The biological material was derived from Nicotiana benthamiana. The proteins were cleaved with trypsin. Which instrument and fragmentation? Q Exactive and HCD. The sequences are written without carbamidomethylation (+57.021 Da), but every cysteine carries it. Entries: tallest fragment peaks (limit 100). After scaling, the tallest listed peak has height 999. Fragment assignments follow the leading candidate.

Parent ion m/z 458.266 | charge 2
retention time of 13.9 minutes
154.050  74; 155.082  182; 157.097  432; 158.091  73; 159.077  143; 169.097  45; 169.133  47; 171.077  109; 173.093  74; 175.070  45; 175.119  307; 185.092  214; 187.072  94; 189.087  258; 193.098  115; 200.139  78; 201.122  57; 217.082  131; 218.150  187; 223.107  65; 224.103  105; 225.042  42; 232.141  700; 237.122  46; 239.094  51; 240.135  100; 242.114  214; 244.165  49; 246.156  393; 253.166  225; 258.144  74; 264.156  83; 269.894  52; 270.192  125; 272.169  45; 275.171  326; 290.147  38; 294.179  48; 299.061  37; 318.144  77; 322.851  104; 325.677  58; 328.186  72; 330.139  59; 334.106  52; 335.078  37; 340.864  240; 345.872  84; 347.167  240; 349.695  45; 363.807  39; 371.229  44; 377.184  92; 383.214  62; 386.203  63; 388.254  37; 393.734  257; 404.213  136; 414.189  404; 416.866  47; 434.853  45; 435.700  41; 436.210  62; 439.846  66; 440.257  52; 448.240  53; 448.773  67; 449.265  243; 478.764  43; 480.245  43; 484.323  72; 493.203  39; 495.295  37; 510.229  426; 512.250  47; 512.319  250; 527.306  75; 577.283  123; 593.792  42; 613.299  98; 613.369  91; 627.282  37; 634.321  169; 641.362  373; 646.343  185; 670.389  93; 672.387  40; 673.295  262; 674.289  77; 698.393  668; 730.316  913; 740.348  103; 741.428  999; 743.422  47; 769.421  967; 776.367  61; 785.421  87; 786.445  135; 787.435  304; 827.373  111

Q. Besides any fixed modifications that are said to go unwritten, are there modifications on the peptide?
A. No modification to report.

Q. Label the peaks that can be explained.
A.
y2 +AK 218.150
y3 +G 275.171
y4 +E 404.213
y6 +LE 646.343
b2 +IR 270.192
b4 +LE 512.319
b5 +E 641.362
b6²⁺ +G 349.695
b7 +A 769.421
y2-H2O 200.139
y2-NH3 201.122
y3-NH3 258.144
y4-H2O 386.203
y7-NH3 785.421
b2-NH3 253.166
b4-NH3 495.295
a4 484.323
a5 613.369
a7 741.428
precursor-H2O²⁺ 449.265

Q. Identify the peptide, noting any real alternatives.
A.
- IRLEEGAK (secure)
Probably mixed in: SPGYYDGR/2 at m/z 457.70, with y1 175.119, b2 185.092, y2 232.141, b3 242.114, y3 347.167, y4 510.229, y5 673.295, y6 730.316, y7 827.373